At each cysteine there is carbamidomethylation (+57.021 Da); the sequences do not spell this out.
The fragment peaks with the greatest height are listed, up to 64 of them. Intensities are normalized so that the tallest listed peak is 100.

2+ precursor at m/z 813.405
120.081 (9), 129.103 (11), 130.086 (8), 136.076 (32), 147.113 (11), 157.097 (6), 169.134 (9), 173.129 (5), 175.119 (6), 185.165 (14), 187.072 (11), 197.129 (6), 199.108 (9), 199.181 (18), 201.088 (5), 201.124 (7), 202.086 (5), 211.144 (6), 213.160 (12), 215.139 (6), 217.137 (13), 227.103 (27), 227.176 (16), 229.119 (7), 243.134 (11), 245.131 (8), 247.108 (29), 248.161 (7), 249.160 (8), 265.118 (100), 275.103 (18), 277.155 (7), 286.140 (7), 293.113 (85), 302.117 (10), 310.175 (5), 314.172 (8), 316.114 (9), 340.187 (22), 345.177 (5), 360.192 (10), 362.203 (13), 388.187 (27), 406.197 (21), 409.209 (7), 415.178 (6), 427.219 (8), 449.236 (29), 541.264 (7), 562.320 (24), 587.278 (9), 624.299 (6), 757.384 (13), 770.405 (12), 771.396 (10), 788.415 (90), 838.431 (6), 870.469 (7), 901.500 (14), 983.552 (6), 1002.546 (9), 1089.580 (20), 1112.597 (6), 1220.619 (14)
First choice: EYIMSTLPELSNTK
Assignment confidence: 99%
Modified residues: none; Formula: C71H116N16O25S; Calculated mass: 1624.8018 Da; Backbone bonds with an ion: 11 of 13; Precursor neutral mass: 1624.795 Da; Stretches of unproven order: E1-Y2, P8-E9
Annotation:
120.081 9 unknown
129.103 11 y1-H2O
130.086 8 y1-NH3
136.076 32 imm. Y
147.113 11 y1
157.097 6 unknown
169.134 9 unknown
173.129 5 internal LS-CO
175.119 6 unknown
185.165 14 unknown
187.072 11 unknown
197.129 6 internal TL-H2O
199.108 9 internal PE-CO
199.181 18 unknown
201.088 5 unknown
201.124 7 internal LS
202.086 5 unknown
211.144 6 internal LP
213.160 12 unknown
215.139 6 internal TL
217.137 13 internal IM-CO
227.103 27 internal PE
227.176 16 unknown
229.119 7 unknown
243.134 11 internal EL
245.131 8 internal IM
247.108 29 unknown
248.161 7 y2
249.160 8 internal YI-CO
265.118 100 a2
275.103 18 b2-H2O
277.155 7 internal YI
286.140 7 unknown
293.113 85 b2
302.117 10 unknown
310.175 5 unknown
314.172 8 unknown
316.114 9 unknown
340.187 22 internal LPE
345.177 5 y3-NH3
360.192 10 unknown
362.203 13 y3
388.187 27 b3-H2O
406.197 21 b3
409.209 7 unknown
415.178 6 unknown
427.219 8 internal PELS
449.236 29 y4
541.264 7 internal PELSN
562.320 24 y5
587.278 9 unknown
624.299 6 unknown
757.384 13 unknown
770.405 12 y7-H2O
771.396 10 y7-NH3
788.415 90 y7
838.431 6 unknown
870.469 7 unknown
901.500 14 y8
983.552 6 unknown
1002.546 9 y9
1089.580 20 y10
1112.597 6 unknown
1220.619 14 y11

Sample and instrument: Source species: Staphylococcus aureus. Enzyme: trypsin. Instrument: Q Exactive HF.